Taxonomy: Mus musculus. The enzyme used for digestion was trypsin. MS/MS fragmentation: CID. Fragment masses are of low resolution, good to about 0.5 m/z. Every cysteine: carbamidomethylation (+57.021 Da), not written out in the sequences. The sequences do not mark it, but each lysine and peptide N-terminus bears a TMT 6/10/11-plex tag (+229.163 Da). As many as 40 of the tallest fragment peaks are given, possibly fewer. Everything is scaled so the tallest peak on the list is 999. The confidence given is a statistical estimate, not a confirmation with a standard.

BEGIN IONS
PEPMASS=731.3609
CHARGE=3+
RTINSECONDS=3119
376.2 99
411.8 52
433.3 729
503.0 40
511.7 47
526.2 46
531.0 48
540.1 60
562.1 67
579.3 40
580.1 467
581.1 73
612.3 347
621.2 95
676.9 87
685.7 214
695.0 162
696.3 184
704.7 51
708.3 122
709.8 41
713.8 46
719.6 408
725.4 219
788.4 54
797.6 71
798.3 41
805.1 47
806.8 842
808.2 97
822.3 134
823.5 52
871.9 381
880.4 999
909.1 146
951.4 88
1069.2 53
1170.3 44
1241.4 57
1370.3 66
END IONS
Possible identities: {"ADAGTYTCTAENQFGK": "99%"}
Modifications: only the fixed ones; Formula: C88[13C]8H148N22[15N]2O32S; Theoretical neutral mass: 2191.0621 Da; Cleavages seen: 9 of 15; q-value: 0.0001; Source protein: Contactin-3 (Cntn3, Q07409); Taxon: Mus musculus; Neutral mass: 2191.061 Da
Matched peaks:
376.2 → y1
433.3 → y2
580.1 → y3
708.3 → y4
822.3 → y5
411.8 → y5^2
951.4 → y6
511.7 → y7^2
808.2 → b6
1069.2 → b8
1170.3 → b9
1241.4 → b10
621.2 → b10^2
1370.3 → b11
685.7 → b11^2
806.8 → b13^2
880.4 → b14^2
612.3 → b10-H2O^2
676.9 → b11-H2O^2
797.6 → b13-H2O^2
871.9 → b14-H2O^2 or b14-NH3^2
909.1 → b15^2 or b7
725.4 → parent-H2O^3
581.1 → y3 M+1